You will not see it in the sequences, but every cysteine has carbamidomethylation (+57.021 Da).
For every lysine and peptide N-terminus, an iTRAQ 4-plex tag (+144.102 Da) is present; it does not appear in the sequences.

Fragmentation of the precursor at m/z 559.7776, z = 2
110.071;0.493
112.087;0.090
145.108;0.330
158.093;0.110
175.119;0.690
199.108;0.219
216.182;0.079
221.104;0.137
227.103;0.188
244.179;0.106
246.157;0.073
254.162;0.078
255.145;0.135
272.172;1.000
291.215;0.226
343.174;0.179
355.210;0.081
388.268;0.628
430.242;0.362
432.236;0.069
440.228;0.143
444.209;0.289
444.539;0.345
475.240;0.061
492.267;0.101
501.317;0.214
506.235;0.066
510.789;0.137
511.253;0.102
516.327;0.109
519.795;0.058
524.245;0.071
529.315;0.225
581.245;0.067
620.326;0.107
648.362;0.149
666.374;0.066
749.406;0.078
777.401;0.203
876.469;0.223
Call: VEGVHT[+79.9663]PR
Confidence: high
Modified residues: phosphorylation on T6
Formula: C42[13C]3H76N14[15N]O16P
Calculated monoisotopic mass: 1117.5403 Da
Intensity explained: 58%
Organism: Homo sapiens
Neutral mass: 1117.541 Da
Order taken from the database: E2-G3
What each peak is: y2 272.172 | y1 175.119 | H immonium 110.071 | b3 430.242 | intact tag 145.108 | b4 529.315 | a4 501.317 | y7-H3PO4 777.401 | b5-H2O 648.362 | precursor-H3PO4^2 510.789 | y2-NH3 255.145 | y1-NH3 158.093 | b1 244.179 | y4-H3PO4 492.267 | R-NH3 immonium 112.087 | b2-H2O 355.210 | a1 216.182 | y2-H2O 254.162 | b6-H3PO4 749.406 | b5 666.374

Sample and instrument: Organism of origin: Homo sapiens. IMAC phosphopeptide enrichment, iTRAQ labelling (metastatic 116/117, parent 114/115), SCX fractionation, reversed-phase LC-MS/MS on LTQ Orbitrap Velos with HCD or CID fragmentation. Conditions of this sample: strain: HCT116; material: cells; extract: IMAC phosphopeptide enrichment; itraq mix: metastatic clone (116, 117) and non-metastatic parent clone (114, 115). Protein cleavage by trypsin. Spectrometer: LTQ Orbitrap Velos.